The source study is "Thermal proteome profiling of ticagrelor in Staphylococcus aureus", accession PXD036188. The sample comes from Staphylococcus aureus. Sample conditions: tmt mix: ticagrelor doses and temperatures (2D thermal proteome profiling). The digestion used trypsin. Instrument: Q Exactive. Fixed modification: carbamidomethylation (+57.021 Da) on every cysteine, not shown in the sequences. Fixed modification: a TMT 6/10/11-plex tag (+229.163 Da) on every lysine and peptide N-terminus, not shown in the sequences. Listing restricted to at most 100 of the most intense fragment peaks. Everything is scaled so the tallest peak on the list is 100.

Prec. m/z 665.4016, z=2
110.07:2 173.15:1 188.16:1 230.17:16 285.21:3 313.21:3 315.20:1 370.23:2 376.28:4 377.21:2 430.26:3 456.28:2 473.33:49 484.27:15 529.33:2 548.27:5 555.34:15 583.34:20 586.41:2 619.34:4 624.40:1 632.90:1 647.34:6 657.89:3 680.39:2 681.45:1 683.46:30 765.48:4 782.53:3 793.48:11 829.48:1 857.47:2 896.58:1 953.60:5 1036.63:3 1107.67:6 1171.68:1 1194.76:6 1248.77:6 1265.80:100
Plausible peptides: {"M[Oxidation]GNVPLPK": 0.99}
Modified residues: oxidation on M1 | Formula: C54[13C]8H106N12[15N]2O15S | Calculated mass: 1328.7892 Da | Precursor error: -0.4 ppm | Matched intensity: 52% | Backbone bonds with an ion: 7 of 7 | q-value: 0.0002 | Measured neutral mass: 1328.789 Da | Stretches of unproven order: none
Annotation: 230.17 = intact tag, 370.23 = b2-CH4SO, 376.28 = y1, 377.21 = b1, 473.33 = y2, 484.27 = b3-CH4SO, 548.27 = b3, 583.34 = b4-CH4SO, 586.41 = y3, 619.34 = a4, 647.34 = b4, 680.39 = b5-CH4SO, 683.46 = y4, 782.53 = y5, 793.48 = b6-CH4SO, 829.48 = a6, 857.47 = b6, 896.58 = y6, 953.60 = y7